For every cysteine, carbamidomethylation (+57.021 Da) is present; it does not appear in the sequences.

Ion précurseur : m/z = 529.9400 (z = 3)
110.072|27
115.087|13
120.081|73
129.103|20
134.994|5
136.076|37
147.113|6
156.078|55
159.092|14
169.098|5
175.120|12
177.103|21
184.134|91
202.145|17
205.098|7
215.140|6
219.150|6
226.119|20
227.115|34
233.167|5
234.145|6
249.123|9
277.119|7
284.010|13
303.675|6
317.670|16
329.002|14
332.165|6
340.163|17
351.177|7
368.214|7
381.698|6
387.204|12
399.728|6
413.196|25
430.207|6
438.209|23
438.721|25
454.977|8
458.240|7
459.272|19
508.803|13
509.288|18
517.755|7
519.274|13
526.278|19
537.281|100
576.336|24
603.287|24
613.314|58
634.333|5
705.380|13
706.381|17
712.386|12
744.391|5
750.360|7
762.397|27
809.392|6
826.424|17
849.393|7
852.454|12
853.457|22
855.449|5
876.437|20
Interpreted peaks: 156.078: y1, 227.115: y2, 413.196: y3, 526.278: y4, 613.314: y5, 712.386: y6, 826.424: y7, 438.209: b5, 537.281: b6, 634.333: b7, 317.670: b7++, 762.397: b8, 381.698: b8++, 876.437: b9, 438.721: b9++, 809.392: y7-NH3, 517.755: y9-NH3++, 169.098: b2-H2O, 519.274: b6-H2O, 430.207: b9-NH3++, 509.288: a6, 226.119: internal PQ, 340.163: internal PQN, 351.177: internal VHGG, 387.204: internal SLW, 458.240: internal SLWA, 110.072: immonium H, 159.092: immonium W
ID: SVHGGVPQNVSLWAH
Reliability: very high
Lower-ranked matches: none close
Mods: none | Chemical formula: C71H106N22O20 | Calculated mass: 1586.7954 Da | Precursor error: +1.8 ppm | Protein match: Hyaluronidase-2 (HYAL2, Q12891) | Taxon: Homo sapiens | Observed mass: 1586.798 Da | Order not fixed by the main ion series: S1-G5

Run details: Species sampled: Homo sapiens. Precursors were fragmented using HCD.